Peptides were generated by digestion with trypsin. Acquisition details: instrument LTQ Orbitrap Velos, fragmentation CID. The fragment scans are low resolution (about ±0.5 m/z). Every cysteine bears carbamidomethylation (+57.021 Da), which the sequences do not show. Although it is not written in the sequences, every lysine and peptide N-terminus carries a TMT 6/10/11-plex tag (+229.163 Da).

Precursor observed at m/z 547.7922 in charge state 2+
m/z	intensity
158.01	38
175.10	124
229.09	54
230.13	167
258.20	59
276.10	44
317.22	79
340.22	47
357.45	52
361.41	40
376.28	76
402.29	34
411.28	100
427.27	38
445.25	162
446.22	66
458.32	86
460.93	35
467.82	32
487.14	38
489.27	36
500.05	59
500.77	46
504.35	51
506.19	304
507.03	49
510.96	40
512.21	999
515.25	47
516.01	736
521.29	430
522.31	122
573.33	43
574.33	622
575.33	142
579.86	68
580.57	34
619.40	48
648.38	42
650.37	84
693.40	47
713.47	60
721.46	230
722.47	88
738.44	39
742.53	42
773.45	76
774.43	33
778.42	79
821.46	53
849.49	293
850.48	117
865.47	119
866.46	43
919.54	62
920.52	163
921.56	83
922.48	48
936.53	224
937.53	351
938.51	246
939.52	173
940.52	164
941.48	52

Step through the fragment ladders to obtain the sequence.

With a charge of 2+, the precursor at m/z 547.7922 amounts to 1093.570 Da as a neutral molecule.

Take water plus a proton (19.018) as the start and read the y series from the C-terminus:
y1 175.10: +156.08 = R
y? 521.29: +346.19 = a gap (could be C(+57.02) + W, in either order)
y? 650.37: +129.08 = E
y? 778.42: +128.05 = Q
Mass difference, last y ion to MH+: 316.16 = S with the terminal +229.16

The b series is read from the N-terminus and starts from a proton (1.007):
b1 317.22: +316.21 = S with the terminal +229.16
b2 445.25: +128.03 = Q
b3 574.33: +129.08 = E
b4 721.46: +147.13 = F
b5 849.49: +128.03 = Q
b6 920.52: +71.03 = A
Final b -> MH+ less water: 156.05 = R

Sequence matched: SQEFQAR (theoretical mass 1093.572 Da).

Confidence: secure
Annotated peaks:
y1 175.10
y2-17 229.09
b1 317.22
b2-18 427.27
b2 445.25
b2 isotope 446.22
y4-17 504.35
y4 521.29
y4 isotope 522.31
b3 574.33
b3 isotope 575.33
y5 650.37
a4 693.40
b4 721.46
b4 isotope 722.47
y6 778.42
a5 821.46
b5 849.49
b5 isotope 850.48
b6 920.52
b6 isotope 921.56